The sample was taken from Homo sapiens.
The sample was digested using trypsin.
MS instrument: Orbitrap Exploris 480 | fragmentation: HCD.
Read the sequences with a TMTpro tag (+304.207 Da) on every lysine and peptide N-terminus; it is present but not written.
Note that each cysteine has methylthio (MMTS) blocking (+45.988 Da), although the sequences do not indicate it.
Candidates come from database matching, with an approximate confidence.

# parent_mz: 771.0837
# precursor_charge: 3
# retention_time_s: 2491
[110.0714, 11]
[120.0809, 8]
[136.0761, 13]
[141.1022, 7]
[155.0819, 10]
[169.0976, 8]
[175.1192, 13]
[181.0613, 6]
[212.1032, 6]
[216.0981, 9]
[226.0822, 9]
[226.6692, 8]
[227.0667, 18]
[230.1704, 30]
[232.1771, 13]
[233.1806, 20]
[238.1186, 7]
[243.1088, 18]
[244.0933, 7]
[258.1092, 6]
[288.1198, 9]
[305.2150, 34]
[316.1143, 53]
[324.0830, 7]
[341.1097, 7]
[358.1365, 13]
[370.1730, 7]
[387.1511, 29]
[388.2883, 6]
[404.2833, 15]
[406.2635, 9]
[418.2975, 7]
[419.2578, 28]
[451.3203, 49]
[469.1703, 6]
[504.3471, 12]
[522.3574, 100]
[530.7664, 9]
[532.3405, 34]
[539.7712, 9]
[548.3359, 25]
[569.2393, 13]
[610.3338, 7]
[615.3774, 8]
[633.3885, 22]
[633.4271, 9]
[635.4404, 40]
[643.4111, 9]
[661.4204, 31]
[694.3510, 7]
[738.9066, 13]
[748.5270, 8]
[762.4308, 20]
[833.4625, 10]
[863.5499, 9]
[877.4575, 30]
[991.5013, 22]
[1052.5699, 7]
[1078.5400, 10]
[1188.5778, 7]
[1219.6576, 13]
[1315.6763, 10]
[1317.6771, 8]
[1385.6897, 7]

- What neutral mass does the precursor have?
  Applying (m/z − 1.00728) × 3 yields 2310.229 Da.

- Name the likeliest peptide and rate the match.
  NLTEDNSQNQDLIAK 99%

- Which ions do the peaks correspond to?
  y2 522.3574, y1 451.3203, y3 635.4404, b2 532.3405, intact tag 305.2150, b5 877.4575, b1 419.2578, b6 991.5013, b3 633.3885, b4 762.4308, internal-NQD 358.1365, a2 504.3471, b7 1078.5400, y5 863.5499, y4 748.5270, b3-H2O 615.3774, b8-H2O 1188.5778

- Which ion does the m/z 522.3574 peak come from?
  The peak at m/z 522.3574 belongs to y2, i.e. the last 2 residues (AK), charge 1+.

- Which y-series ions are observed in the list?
  y1, y2, y3, y4 and y5.